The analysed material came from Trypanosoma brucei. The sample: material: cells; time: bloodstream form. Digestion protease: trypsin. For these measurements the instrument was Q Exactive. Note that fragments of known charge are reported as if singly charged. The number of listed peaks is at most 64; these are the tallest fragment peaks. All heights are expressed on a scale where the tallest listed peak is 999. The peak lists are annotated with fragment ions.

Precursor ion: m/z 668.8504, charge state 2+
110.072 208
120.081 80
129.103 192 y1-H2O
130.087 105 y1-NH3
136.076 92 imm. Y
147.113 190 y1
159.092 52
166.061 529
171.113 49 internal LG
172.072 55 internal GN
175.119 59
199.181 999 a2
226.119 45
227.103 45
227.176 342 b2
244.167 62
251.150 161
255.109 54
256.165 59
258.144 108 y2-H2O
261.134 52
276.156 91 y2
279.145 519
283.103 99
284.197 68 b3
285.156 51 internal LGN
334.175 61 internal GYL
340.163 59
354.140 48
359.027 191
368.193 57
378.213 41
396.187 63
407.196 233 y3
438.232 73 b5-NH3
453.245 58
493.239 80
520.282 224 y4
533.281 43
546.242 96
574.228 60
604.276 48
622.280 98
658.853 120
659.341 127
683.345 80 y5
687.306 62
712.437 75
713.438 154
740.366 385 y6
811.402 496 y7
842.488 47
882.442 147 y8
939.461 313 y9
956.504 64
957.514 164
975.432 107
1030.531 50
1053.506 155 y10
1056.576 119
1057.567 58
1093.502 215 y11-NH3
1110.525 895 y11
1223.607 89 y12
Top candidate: ILGNGAAGYLMEK
Match probability: 99%
Not ruled out: none
Modifications: none
Elemental formula: C59H97N15O18S
Theoretical neutral mass: 1335.6857 Da
Precursor mass error: +0.4 ppm
Share of listed intensity explained: 58%
Bond coverage: 12 of 12